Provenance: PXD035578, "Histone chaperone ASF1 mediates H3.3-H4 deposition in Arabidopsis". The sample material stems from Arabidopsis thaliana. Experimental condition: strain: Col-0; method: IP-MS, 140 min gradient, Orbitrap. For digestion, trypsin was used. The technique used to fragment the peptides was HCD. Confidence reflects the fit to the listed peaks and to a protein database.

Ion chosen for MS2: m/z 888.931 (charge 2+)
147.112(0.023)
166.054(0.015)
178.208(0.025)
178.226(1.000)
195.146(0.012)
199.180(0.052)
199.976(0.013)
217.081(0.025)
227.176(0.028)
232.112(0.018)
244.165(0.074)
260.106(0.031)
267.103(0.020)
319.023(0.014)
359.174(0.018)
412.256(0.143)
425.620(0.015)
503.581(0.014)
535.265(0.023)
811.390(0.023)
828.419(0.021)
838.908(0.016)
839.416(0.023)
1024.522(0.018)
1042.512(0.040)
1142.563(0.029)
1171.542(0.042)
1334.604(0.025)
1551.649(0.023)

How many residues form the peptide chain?
Its length is 16 residues.

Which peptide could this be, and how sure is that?
LLSEYEDVETADPAPK
Chance of being right: 99%

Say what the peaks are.
mz,ion
147.112,y1
199.180,a2
227.176,b2
244.165,y2
412.256,y4
811.390,y8-NH3
828.419,y8
1042.512,y10
1171.542,y11
1334.604,y12

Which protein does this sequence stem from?
Protein HIRA (HIRA, Q9LXN4), residues 937 to 952 (not unique: other genes encoding it, 1).

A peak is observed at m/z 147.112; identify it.
m/z 147.112 is assigned as y1, that is, the last residue (K), charge 1+.

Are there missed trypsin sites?
None.